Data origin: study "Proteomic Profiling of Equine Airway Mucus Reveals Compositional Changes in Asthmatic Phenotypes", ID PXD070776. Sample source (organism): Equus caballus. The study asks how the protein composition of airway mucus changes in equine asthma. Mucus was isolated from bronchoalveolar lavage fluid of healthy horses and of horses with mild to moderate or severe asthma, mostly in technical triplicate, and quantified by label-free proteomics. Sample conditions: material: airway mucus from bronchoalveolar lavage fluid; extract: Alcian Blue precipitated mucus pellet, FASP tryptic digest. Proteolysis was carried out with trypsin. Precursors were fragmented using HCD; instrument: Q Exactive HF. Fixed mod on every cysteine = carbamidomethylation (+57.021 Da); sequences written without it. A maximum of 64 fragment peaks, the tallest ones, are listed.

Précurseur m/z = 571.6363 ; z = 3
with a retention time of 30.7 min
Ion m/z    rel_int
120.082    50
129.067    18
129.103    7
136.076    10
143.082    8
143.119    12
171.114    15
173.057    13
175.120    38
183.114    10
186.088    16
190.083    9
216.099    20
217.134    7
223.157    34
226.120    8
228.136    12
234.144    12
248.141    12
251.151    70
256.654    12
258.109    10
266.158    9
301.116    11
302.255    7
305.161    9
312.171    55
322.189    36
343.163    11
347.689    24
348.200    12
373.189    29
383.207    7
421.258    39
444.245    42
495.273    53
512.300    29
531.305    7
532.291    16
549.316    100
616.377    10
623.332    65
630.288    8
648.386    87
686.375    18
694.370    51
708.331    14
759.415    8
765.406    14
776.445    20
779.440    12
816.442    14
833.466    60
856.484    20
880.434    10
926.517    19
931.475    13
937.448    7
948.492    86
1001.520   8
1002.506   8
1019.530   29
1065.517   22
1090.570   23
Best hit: HLPFQAADGQVQVFR
Probability correct: 99%
PTMs: none
Chemical formula: C78H117N23O21
Explained intensity: 77%
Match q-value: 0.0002
Organism: Equus caballus
Neutral mass: 1711.887 Da
Residues whose order the peaks leave open: H1-L2, P3-F4
Peak labels: y1 = 175.120; y2 = 322.189; y3 = 421.258; y4 = 549.316; y5 = 648.386; y6 = 776.445; y7 = 833.466; y8 = 948.492; y9 = 1019.530; y10 = 1090.570; b2 = 251.151; b4 = 495.273; b4++ = 248.141; b5 = 623.332; b5++ = 312.171; b6 = 694.370; b6++ = 347.689; b7 = 765.406; b7++ = 383.207; b8 = 880.434; b10 = 1065.517; y2-NH3 = 305.161; y4-H2O = 531.305; y4-NH3 = 532.291; y6-NH3 = 759.415; y7-NH3 = 816.442; y8-NH3 = 931.475; y9-H2O = 1001.520; y9-NH3 = 1002.506; a2 = 223.157; int. AA = 143.082; int. DG = 173.057; int. GQ = 186.088; int. QV = 228.136; int. AAD = 258.109; int. DGQ = 301.116; int. PFQ = 373.189; int. PFQAAD = 630.288; immonium F = 120.082